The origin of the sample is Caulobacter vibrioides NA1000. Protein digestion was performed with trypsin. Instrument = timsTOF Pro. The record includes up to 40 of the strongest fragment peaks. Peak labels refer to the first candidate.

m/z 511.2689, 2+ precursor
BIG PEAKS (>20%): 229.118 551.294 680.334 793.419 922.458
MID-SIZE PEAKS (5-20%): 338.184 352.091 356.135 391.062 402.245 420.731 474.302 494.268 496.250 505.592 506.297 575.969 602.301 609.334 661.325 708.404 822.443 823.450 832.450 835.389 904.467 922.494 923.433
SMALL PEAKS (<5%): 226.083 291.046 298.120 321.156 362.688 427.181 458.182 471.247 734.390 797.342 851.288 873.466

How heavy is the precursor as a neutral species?
Taking the proton mass 1.00728 off the m/z and then multiplying by 2 gives 1020.523 Da.

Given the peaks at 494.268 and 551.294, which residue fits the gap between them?
The difference is 57.026, which corresponds to glycine (G), residue mass 57.021.

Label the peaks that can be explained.
y2	338.184
y4	494.268
y5	551.294
y6	680.334
y7	793.419
y8	922.458
b2	229.118
b4	471.247
y2-NH3	321.156
y8-H2O	904.467

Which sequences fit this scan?
VELEGGVYR (99%)

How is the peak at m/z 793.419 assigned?
The ion y7 gives the peak at m/z 793.419; it corresponds to the last 7 residues (LEGGVYR), charge 1+.

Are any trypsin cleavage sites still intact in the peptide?
Zero missed sites.